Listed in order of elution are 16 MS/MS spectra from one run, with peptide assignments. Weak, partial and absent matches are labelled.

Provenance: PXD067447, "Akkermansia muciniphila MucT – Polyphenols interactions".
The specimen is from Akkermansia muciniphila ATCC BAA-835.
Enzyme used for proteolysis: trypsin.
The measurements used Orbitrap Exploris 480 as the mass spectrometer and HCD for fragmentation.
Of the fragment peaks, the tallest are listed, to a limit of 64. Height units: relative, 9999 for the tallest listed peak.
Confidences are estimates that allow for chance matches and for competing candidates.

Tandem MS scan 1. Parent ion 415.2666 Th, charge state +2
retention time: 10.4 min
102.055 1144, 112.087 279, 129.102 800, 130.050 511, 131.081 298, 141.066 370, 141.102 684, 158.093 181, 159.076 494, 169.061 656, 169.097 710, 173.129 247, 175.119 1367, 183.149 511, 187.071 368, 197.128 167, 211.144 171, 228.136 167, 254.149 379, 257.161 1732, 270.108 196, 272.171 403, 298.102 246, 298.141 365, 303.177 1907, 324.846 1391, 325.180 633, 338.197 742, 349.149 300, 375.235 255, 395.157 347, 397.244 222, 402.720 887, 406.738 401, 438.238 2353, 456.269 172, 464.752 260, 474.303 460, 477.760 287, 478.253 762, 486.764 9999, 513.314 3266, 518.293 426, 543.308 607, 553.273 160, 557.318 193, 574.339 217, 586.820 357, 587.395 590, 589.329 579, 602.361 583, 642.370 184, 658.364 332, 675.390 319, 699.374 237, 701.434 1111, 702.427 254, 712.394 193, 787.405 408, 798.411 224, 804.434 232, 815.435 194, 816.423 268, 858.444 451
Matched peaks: 112.087 [imm R-NH3], 158.093 [y1-NH3], 175.119 [y1], 375.235 [y3], 474.303 [y4], 587.395 [y5], 701.434 [y6]
Proposed sequence: KNIVLSR (0.90)
Bond coverage: 5 of 6 | Measured neutral mass: 828.519 Da | Order taken from the database: L5-S6

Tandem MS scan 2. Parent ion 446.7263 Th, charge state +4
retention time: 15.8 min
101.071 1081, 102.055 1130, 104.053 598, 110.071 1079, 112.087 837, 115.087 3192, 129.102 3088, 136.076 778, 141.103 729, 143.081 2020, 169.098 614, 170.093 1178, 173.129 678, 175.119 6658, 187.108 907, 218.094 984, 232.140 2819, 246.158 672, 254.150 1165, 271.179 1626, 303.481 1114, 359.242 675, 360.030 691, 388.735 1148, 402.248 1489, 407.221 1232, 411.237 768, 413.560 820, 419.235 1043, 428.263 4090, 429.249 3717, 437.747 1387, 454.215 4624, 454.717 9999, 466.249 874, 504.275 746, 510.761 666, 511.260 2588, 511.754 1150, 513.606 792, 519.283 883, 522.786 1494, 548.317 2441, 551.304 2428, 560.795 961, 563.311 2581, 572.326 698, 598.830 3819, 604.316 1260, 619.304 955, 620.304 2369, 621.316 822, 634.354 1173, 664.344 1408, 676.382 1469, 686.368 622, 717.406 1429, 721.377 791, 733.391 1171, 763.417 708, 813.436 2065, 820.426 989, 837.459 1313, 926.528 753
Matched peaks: 101.071 [imm Q], 102.055 [imm E], 104.053 [imm M], 110.071 [imm H], 129.102 [y1-H2O], 136.076 [imm Y], 218.094 [a2], 419.235 [y7++], 466.249 [y4-NH3], 513.606 [y13+++], 604.316 [y10++], 721.377 [y12++], 820.426 [y7-NH3], 837.459 [y7]
Proposed sequence: NMPAYEQLPKEHQAK (0.90)
Bond coverage: 4 of 14 | Measured neutral mass: 1782.876 Da | Order taken from the database: N1-M2, A4-Y5, E6-L8, P9-K15
Further peaks fit a co-eluting peptide: AAAAQLHQPLYR, 3+, precursor 446.91. Ions: 143.081 [b2], 175.119 [y1], 548.317 [y4], 676.382 [y5], 813.436 [y6], 926.528 [y7]

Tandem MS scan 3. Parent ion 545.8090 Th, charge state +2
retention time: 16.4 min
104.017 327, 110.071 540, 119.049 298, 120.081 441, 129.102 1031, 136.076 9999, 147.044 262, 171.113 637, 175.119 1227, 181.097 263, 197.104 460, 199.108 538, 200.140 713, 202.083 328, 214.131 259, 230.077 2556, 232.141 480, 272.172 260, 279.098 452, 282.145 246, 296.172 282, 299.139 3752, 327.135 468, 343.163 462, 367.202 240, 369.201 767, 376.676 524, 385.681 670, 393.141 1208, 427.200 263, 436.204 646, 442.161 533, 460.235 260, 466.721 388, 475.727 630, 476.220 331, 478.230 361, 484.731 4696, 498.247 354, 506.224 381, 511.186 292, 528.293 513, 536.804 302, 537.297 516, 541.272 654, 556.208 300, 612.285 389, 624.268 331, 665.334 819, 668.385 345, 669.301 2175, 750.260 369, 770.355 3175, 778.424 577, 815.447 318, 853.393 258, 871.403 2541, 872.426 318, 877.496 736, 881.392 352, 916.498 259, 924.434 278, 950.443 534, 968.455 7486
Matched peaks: 120.081 [imm F], 175.119 [y1], 197.104 [b2-NH3], 214.131 [b2], 296.172 [b3-NH3], 536.804 [precursor-H2O++], 537.297 [precursor-NH3++], 665.334 [y6], 668.385 [b7], 778.424 [y7], 815.447 [b8], 877.496 [y8], 916.498 [b9]
Proposed sequence: GRVLGANFTR (0.90)
Bond coverage: 6 of 9 | Measured neutral mass: 1089.603 Da | Order taken from the database: G1-R2, G5-N7
Further peaks fit a co-eluting peptide: YYDNLPTTGNEHGR, 3+, precursor 546.25. Ions: 232.141 [y2], 327.135 [b2], 369.201 [y3], 442.161 [b3], 556.208 [b4], 612.285 [y5], 770.355 [y7], 871.403 [y8], 968.455 [y9]

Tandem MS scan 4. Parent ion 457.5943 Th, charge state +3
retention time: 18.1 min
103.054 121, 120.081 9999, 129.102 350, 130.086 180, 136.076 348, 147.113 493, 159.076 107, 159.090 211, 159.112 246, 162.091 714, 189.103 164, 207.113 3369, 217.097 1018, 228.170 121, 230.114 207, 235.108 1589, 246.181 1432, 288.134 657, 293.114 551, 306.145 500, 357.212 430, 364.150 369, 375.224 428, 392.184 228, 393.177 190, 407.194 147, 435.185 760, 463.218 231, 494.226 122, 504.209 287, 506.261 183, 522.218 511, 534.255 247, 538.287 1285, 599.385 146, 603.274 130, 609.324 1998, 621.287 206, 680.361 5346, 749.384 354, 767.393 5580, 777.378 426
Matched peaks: 129.102 [y1-H2O], 130.086 [y1-NH3], 147.113 [y1], 159.112 [a2], 599.385 [y6]
Proposed sequence: SVAAQSIDPLGGKK (0.60)
Measured neutral mass: 1369.761 Da
Further peaks fit a co-eluting peptide: FSAAYEVK, 2+, precursor 457.74. Ions: 235.108 [b2], 246.181 [y2], 306.145 [b3], 375.224 [y3], 538.287 [y4], 609.324 [y5], 680.361 [y6], 767.393 [y7]

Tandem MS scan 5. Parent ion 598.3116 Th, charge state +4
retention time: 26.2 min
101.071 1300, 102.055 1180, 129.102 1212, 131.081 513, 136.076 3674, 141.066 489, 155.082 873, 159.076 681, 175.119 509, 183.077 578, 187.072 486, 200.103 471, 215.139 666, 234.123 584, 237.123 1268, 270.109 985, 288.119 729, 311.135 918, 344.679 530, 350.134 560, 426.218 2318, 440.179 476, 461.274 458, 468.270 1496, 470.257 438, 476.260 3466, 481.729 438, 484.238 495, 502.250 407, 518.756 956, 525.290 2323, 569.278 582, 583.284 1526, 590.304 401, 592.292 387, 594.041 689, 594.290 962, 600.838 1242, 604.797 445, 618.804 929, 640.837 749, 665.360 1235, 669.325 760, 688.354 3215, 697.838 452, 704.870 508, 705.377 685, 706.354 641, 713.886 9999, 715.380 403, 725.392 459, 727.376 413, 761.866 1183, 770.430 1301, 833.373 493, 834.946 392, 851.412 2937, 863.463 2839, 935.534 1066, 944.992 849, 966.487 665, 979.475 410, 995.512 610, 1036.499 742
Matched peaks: 101.071 [imm Q], 102.055 [imm E], 129.102 [y1-H2O], 131.081 [a2], 136.076 [imm Y], 141.066 [b2-H2O], 159.076 [b2], 187.072 [int GE], 215.139 [int IT], 270.109 [b3-H2O], 288.119 [b3], 350.134 [int YGE], 461.274 [y4], 476.260 [y13+++], 484.238 [b5-H2O], 502.250 [b5], 600.838 [y11++], 665.360 [y12++], 705.377 [y13-NH3++], 713.886 [y13++], 770.430 [y14++], 833.373 [b8-H2O], 834.946 [y15++], 863.463 [y16++], 944.992 [y17++], 995.512 [y18++]
Proposed sequence: ASEITYGELPEAQRALAEGKEK (0.99)
Bond coverage: 11 of 21 | Measured neutral mass: 2389.217 Da | Order taken from the database: A1-S2, A12-E18, G19-K22
Further peaks fit a co-eluting peptide: QAQEAVREAAEATGQYYVNHR, 4+, precursor 598.54. Ions: 175.119 [y1], 200.103 [b2], 426.218 [y3], 525.290 [y4], 688.354 [y5], 851.412 [y6], 979.475 [y7], 1036.499 [y8]

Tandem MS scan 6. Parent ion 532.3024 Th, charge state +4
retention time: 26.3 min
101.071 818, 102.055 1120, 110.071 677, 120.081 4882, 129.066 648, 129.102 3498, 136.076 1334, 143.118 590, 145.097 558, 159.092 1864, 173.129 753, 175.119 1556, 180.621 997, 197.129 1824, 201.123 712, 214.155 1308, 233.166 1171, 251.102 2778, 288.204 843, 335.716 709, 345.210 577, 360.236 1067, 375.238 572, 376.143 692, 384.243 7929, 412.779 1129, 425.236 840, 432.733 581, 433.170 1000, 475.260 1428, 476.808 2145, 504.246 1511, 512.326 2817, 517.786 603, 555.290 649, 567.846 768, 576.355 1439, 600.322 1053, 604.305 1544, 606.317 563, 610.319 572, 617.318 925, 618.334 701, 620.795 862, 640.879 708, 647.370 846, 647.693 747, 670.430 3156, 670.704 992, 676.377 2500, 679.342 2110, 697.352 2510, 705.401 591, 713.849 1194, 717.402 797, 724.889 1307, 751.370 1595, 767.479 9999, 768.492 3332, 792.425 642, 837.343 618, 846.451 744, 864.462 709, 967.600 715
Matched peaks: 101.071 [imm Q], 102.055 [imm E], 120.081 [imm F], 175.119 [y1], 412.779 [y7++], 476.808 [y9++], 512.326 [y10++], 567.846 [y11-NH3++], 576.355 [y11++], 600.322 [b5-H2O], 618.334 [b5], 640.879 [y12++], 647.370 [y17+++], 676.377 [y18+++], 705.401 [y13++], 717.402 [b6], 846.451 [b7]
Proposed sequence: VSQRFVEEQAGAPILLGRR (0.99)
Bond coverage: 10 of 18 | Measured neutral mass: 2125.180 Da | Order taken from the database: Q3-F5, G11-A12, P13-R18

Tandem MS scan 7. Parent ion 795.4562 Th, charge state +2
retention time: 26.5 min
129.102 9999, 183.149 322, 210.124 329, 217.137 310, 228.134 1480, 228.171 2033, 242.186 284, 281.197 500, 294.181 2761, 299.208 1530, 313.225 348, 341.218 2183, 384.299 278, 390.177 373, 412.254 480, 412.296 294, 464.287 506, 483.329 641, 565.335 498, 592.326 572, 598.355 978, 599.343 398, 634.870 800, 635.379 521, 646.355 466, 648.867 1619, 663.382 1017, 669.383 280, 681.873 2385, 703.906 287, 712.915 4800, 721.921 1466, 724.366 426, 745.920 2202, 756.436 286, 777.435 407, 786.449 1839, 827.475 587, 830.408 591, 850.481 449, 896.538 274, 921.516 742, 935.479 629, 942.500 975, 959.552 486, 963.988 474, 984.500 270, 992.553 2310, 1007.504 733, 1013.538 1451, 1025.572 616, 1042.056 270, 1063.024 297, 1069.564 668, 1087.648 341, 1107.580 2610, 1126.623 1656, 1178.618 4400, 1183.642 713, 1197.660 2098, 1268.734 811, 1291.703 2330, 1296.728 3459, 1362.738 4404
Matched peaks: 228.171 [b2], 242.186 [int LK], 281.197 [b3-H2O], 294.181 [y2], 299.208 [b3], 313.225 [int KAL], 384.299 [a4], 412.296 [b4], 464.287 [y4], 483.329 [b5], 565.335 [y5], 592.326 [b12++], 598.355 [b6], 646.355 [y12++], 648.867 [b13++], 681.873 [y13++], 703.906 [b14-H2O++], 712.915 [b14++], 745.920 [y14++], 786.449 [precursor-H2O++], 850.481 [y7], 896.538 [b9], 921.516 [y8], 992.553 [y9], 1025.572 [b10], 1107.580 [y10], 1126.623 [b11], 1178.618 [y11], 1183.642 [b12], 1268.734 [a13], 1291.703 [y12], 1296.728 [b13], 1362.738 [y13]
Proposed sequence: VKALADAARETGLKF (0.99)
Bond coverage: 14 of 14 | Measured neutral mass: 1588.898 Da | Order taken from the database: none

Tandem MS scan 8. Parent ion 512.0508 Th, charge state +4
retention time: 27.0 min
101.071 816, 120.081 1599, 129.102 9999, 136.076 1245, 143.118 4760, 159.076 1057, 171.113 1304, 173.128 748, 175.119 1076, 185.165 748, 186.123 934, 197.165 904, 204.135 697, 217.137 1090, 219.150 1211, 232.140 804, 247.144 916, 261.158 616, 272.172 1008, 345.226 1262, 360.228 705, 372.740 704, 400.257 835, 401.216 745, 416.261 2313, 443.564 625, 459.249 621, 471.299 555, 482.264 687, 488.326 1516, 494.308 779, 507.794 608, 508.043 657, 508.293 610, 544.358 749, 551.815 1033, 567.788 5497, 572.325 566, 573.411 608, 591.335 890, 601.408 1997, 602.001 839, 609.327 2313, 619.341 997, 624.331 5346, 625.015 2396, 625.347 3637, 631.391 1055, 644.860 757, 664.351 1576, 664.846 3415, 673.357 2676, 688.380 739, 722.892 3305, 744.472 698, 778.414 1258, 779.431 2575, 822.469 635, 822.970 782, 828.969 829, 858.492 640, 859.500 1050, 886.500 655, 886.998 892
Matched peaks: 101.071 [imm Q], 120.081 [imm F], 175.119 [y1], 186.123 [b3-H2O++], 232.140 [y2], 345.226 [y3], 360.228 [int IFV], 372.740 [y7++], 400.257 [int LSKA], 416.261 [y4], 471.299 [b4-NH3], 482.264 [y13+++], 488.326 [b4], 507.794 [precursor-NH3++++], 508.043 [precursor-NH3++++ M+1], 508.293 [precursor-NH3++++ M+2], 544.358 [y5], 551.815 [y10++], 573.411 [a5], 601.408 [b5], 602.001 [y16+++], 609.327 [y11++], 631.391 [y6], 664.351 [y12-H2O++], 664.846 [y12-NH3++], 673.357 [y12++], 722.892 [y13++], 744.472 [y7], 779.431 [y14++], 828.969 [y15++], 859.500 [y8]
Proposed sequence: KIFVIVQDDKDLSKAIGR (0.99)
Bond coverage: 15 of 17 | Measured neutral mass: 2044.174 Da | Order taken from the database: K1-I2, D9-K10

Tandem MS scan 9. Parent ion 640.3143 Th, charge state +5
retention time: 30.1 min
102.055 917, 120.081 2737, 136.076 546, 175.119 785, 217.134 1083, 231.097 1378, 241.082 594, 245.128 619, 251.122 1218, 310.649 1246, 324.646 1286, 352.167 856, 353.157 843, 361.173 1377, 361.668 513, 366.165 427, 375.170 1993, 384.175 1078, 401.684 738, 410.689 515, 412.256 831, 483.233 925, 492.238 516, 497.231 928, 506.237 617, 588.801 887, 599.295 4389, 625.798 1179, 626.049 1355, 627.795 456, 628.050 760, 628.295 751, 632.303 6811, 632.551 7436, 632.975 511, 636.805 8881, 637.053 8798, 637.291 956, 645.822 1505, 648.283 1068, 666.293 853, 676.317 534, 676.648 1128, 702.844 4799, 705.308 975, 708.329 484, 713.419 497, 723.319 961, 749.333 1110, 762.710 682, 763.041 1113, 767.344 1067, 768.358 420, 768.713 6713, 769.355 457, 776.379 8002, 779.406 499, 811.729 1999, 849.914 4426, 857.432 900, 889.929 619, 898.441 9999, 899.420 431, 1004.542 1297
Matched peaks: 102.055 [imm E], 120.081 [imm F], 175.119 [y1], 779.406 [b7]
Proposed sequence: HIVIDSNFNIQEFDNELHKDNNETRR (0.60)
Measured neutral mass: 3196.535 Da

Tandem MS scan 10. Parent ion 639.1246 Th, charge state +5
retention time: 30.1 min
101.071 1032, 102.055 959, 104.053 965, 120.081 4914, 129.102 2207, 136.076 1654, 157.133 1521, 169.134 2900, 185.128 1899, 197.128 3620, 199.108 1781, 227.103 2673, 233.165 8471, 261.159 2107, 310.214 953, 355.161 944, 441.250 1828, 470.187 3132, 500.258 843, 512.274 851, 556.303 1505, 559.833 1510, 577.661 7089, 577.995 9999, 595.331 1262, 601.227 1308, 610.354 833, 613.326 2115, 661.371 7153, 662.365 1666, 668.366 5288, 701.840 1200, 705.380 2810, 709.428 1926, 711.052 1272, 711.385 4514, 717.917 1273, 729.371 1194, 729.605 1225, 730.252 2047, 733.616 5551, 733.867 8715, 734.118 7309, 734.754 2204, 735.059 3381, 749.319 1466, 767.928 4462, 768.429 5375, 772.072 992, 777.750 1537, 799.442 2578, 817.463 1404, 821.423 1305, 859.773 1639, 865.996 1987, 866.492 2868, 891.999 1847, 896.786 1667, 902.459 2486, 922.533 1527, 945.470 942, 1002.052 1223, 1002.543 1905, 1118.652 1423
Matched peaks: 101.071 [imm Q], 102.055 [imm E], 104.053 [imm M], 120.081 [imm F], 129.102 [y1-H2O], 136.076 [imm Y], 233.165 [a2], 261.159 [b2], 355.161 [int PEQ], 441.250 [y11+++], 470.187 [int PEQD], 556.303 [y9++], 601.227 [int PEQDM], 661.371 [y11++], 668.366 [y17+++], 711.052 [y18+++], 717.917 [y12++], 777.750 [y20+++], 799.442 [y13++], 821.423 [y21+++], 859.773 [y22+++], 891.999 [y15++], 902.459 [y23+++], 945.470 [y24+++], 1002.052 [y17++]
Proposed sequence: FIPEQDMEAQGYGKYLPLLHREGTDRK (0.99)
Bond coverage: 13 of 26 | Measured neutral mass: 3190.587 Da | Order taken from the database: F1-I2, E8-A9, G11-Y12, G13-K14, P17-L18, L19-K27

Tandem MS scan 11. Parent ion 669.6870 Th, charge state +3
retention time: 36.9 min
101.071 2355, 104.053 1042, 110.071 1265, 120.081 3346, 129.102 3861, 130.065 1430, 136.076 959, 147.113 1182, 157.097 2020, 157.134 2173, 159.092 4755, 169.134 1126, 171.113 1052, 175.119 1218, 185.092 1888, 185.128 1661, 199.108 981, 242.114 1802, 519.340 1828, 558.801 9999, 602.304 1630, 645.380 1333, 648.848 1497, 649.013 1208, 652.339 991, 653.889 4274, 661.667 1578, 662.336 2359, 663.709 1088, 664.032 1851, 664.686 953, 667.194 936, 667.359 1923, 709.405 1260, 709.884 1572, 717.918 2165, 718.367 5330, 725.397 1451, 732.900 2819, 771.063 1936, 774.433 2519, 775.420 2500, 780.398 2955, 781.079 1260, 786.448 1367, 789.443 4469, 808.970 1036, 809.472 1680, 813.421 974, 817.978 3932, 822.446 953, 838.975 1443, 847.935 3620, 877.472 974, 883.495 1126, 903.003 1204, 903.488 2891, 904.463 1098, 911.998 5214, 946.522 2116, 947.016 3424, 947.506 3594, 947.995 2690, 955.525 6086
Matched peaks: 101.071 [imm Q], 104.053 [imm M], 120.081 [imm F], 129.102 [y1-H2O], 147.113 [y1], 157.134 [a2], 185.128 [b2], 662.336 [y6], 709.884 [y13++], 775.420 [y7], 847.935 [y15++]
Proposed sequence: LAQFEASRLTDLPICMAK (0.90)
Bond coverage: 6 of 17 | Measured neutral mass: 2006.039 Da | Order taken from the database: L1-A2, F4-E5, A6-D11, P13-A17

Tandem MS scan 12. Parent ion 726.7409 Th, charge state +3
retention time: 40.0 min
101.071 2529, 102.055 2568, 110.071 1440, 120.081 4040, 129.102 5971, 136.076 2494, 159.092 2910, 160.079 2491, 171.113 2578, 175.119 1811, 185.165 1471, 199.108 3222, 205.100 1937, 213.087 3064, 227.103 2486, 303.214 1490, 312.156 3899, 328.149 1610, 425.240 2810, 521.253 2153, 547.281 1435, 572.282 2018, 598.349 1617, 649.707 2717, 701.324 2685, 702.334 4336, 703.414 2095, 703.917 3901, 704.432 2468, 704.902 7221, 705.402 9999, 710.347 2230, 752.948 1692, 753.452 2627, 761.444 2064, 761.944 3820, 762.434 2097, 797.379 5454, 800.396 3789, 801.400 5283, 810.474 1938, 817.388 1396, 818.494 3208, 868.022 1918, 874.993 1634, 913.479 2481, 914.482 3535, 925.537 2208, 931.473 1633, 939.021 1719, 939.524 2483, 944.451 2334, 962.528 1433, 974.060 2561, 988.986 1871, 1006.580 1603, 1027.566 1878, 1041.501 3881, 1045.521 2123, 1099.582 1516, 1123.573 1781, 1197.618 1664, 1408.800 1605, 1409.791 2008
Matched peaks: 102.055 [imm E], 110.071 [imm H], 175.119 [y1], 205.100 [a2], 704.902 [y13++], 705.402 [y13++ M+1], 761.444 [y14++], 962.528 [y9], 1099.582 [y10], 1408.800 [y13]
Proposed sequence: MTPDVLLPVIHSIEKGTATR (0.90)
Bond coverage: 5 of 19 | Measured neutral mass: 2177.201 Da | Order taken from the database: M1-L6, P8-I10, S12-T19
Further peaks fit a co-eluting peptide: TPEWFGVIDSWKKQYPFSYEDRK, 4+, precursor 727.36. Ions: 199.108 [b2], 303.214 [y2], 328.149 [b3], 710.347 [y5], 797.379 [y6], 817.388 [b7], 944.451 [y7], 1041.501 [y8]

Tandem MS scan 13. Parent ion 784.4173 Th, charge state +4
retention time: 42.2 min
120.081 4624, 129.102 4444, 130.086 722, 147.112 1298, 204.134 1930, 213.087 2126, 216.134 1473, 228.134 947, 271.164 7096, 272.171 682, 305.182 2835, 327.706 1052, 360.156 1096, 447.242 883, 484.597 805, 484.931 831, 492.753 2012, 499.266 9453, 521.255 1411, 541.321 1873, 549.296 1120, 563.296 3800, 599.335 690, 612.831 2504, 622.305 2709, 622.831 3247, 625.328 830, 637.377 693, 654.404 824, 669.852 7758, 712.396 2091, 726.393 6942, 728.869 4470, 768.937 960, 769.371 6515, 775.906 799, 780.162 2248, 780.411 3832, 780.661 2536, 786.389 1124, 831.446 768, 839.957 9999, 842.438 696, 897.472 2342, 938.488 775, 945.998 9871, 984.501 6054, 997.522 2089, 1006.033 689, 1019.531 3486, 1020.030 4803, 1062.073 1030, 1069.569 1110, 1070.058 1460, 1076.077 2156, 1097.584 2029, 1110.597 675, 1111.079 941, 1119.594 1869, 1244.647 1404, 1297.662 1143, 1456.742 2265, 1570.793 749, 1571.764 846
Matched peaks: 120.081 [imm F], 129.102 [y1-H2O], 130.086 [y1-NH3], 147.112 [y1], 204.134 [y2], 213.087 [int PD], 216.134 [int SK], 228.134 [int QV], 271.164 [b4++], 305.182 [y3], 327.706 [b5++], 360.156 [int PDF], 484.597 [b12+++], 484.931 [b12+++ M+1], 492.753 [y9++], 499.266 [b8++], 521.255 [y5], 541.321 [b4], 549.296 [y10++], 563.296 [b9++], 612.831 [b10++], 622.305 [y6], 622.831 [y11++], 637.377 [b5-NH3], 654.404 [b5], 669.852 [b11++], 726.393 [b12++], 728.869 [y13++], 769.371 [y7], 780.162 [precursor-NH3++++], 780.411 [precursor-NH3++++ M+1], 780.661 [precursor-NH3++++ M+2], 831.446 [b14-NH3++], 839.957 [b14++], 842.438 [y15++], 897.472 [y8], 945.998 [b16++], 984.501 [y9], 997.522 [b8], 1019.531 [b17++], 1020.030 [b17++ M+1], 1069.569 [y19++], 1076.077 [b18++], 1097.584 [y10], 1111.079 [b19-NH3++], 1119.594 [b19++], 1244.647 [y11], 1297.662 [y23++], 1456.742 [y13]
Proposed sequence: RRLDIPMDQVNLLNPDFLSKFTSETGK (0.99)
Bond coverage: 18 of 26 | Measured neutral mass: 3133.640 Da | Order taken from the database: R1-D4, P6-D8, L13-N14, P15-D16, S23-E24

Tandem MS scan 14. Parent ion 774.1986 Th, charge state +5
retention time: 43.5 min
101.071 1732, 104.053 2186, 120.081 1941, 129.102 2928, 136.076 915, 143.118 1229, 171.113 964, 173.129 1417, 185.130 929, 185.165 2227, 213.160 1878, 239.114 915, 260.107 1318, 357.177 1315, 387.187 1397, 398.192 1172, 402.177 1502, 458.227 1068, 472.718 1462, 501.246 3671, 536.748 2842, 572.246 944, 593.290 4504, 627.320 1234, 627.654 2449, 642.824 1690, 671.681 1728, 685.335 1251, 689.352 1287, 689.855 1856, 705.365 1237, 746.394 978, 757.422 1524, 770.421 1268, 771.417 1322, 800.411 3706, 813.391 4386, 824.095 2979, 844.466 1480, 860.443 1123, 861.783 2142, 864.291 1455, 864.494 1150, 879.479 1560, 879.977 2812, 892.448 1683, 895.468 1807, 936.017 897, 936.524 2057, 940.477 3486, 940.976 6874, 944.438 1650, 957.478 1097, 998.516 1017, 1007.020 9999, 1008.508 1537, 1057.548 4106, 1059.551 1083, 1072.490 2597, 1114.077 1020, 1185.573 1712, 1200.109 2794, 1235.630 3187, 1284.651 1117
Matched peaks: 101.071 [imm Q], 104.053 [imm M], 120.081 [imm F], 129.102 [y1-H2O], 136.076 [imm Y], 185.130 [int IA], 185.165 [int LV-CO], 213.160 [int LV], 239.114 [b2], 260.107 [int QM], 357.177 [int IAGD], 387.187 [int GDIT], 398.192 [b7-H2O++], 402.177 [b3], 472.718 [b8++], 501.246 [b4], 536.748 [b9++], 593.290 [b10++], 642.824 [b11++], 671.681 [y17+++], 685.335 [b6], 705.365 [y18+++], 800.411 [y21+++], 813.391 [b7], 824.095 [y22+++], 860.443 [y7], 861.783 [y23+++], 944.438 [b8], 998.516 [y17-NH3++], 1007.020 [y17++], 1057.548 [y18++], 1072.490 [b9], 1114.077 [y19++], 1185.573 [b10], 1200.109 [y21++], 1235.630 [y22++], 1284.651 [b11]
Proposed sequence: THYVPSQMQLVIAGDITPEQGKAWVEKYFGSMKK (0.90)
Bond coverage: 15 of 33 | Measured neutral mass: 3865.957 Da | Order taken from the database: T1-H2, P5-S6, G14-D15, P18-K27, Y28-K34

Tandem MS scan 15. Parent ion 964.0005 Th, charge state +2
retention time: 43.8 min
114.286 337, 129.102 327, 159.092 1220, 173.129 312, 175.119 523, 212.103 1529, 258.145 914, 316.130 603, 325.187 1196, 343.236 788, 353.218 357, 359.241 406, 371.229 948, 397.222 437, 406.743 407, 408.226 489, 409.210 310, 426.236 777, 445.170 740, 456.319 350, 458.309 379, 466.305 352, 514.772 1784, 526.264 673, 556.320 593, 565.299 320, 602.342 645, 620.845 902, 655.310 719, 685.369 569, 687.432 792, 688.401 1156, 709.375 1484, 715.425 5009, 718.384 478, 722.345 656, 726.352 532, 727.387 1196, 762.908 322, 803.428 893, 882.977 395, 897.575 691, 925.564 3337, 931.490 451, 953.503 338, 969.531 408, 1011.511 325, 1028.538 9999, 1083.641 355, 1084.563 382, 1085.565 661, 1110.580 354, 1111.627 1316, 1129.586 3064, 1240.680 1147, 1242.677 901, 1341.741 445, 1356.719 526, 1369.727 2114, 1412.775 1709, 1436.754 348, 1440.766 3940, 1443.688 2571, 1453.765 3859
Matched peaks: 173.129 [a2], 175.119 [y1], 258.145 [b3], 343.236 [a4], 353.218 [b4-H2O], 371.229 [b4], 466.305 [b5-H2O], 709.375 [y6], 722.345 [y12++], 969.531 [y8], 1084.563 [y9], 1443.688 [y12]
Proposed sequence: TVGLLPMMDFIPNHVSR (0.90)
Bond coverage: 7 of 16 | Measured neutral mass: 1925.986 Da | Order taken from the database: T1-G3, P6-M8, F10-I11, P12-S16

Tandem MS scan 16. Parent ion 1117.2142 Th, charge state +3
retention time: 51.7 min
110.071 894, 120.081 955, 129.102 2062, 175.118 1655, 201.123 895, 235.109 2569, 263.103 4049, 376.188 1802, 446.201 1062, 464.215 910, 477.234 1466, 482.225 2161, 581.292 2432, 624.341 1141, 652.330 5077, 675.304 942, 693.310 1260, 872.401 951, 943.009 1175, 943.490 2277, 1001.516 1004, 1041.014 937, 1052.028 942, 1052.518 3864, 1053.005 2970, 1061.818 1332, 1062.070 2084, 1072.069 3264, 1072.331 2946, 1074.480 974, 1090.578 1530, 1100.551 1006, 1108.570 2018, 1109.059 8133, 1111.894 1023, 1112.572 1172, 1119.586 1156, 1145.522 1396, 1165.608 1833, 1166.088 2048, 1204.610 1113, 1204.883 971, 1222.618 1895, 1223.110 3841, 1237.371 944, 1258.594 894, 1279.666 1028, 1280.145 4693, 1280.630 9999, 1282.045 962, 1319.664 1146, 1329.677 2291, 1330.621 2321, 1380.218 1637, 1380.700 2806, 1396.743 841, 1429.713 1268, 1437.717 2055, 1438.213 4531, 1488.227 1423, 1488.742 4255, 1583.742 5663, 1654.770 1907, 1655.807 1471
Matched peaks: 110.071 [imm H], 120.081 [imm F], 175.118 [y1], 235.109 [a2], 263.103 [b2], 376.188 [b3], 477.234 [b4], 675.304 [b6-H2O], 693.310 [b6], 1052.028 [y19++], 1108.570 [y20++], 1488.227 [b27++]
Proposed sequence: DFLTDTVDNIICDNAETTEHMRAIAGKISR (0.90)
Bond coverage: 8 of 29 | Measured neutral mass: 3348.621 Da | Order taken from the database: D1-F2, D5-T6, V7-I10, C12-K27, I28-S29